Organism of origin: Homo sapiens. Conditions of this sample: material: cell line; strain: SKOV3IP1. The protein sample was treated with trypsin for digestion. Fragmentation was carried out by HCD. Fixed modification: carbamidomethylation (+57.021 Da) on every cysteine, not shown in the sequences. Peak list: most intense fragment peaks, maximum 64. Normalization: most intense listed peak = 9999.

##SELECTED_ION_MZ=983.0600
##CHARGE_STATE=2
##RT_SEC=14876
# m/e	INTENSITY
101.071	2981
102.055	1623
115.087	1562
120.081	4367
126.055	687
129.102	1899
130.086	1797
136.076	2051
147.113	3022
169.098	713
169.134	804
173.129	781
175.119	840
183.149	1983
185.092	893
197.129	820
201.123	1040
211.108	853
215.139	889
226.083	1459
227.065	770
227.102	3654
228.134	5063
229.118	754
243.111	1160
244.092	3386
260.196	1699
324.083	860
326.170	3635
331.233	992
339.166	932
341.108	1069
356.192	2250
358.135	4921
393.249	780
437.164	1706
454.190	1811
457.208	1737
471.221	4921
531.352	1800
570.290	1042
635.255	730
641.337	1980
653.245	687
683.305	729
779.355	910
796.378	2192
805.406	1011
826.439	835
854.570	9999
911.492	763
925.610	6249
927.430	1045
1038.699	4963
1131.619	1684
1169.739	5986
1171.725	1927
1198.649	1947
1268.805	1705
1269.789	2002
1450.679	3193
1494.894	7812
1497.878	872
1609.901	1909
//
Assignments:
* 101.071 = imm Q
* 129.102 = y1-H2O
* 130.086 = y1-NH3
* 147.113 = y1
* 169.098 = internal-AP
* 173.129 = internal-IS-CO
* 201.123 = internal-IS
* 211.108 = b2-NH3
* 227.102 = internal-PQ[Deamidated]
* 228.134 = b2
* 229.118 = internal-Q[Deamidated]V
* 243.111 = internal-NQ
* 244.092 = internal-QD
* 260.196 = y2
* 326.170 = internal-PQ[Deamidated]V
* 331.233 = y3
* 339.166 = b3-NH3
* 356.192 = b3
* 358.135 = internal-NQD
* 454.190 = b4-NH3
* 471.221 = b4
* 531.352 = y5
* 641.337 = internal-PQ[Deamidated]VMLA
* 779.355 = b7-NH3
* 796.378 = b7
* 854.570 = y8
* 925.610 = y9
* 927.430 = b8
* 1038.699 = y10
* 1169.739 = y11
* 1268.805 = y12
* 1494.894 = y14
* 1609.901 = y15
Hits:
#1 INQDPQ[Deamidated]VMLAPLISIALK	0.99
Mods: deamidation on Q6
Molecular formula: C89H153N21O26S
Monoisotopic mass: 1964.1016 Da
Error: +1.9 ppm
Bonds covered: 12 of 17
Protein: Phosphoglucomutase-1 (PGM1, P36871)
Organism: Homo sapiens
Precursor neutral mass: 1964.105 Da
Residues whose order the peaks leave open: I1-N2, P5-Q6, P11-I13, S14-I15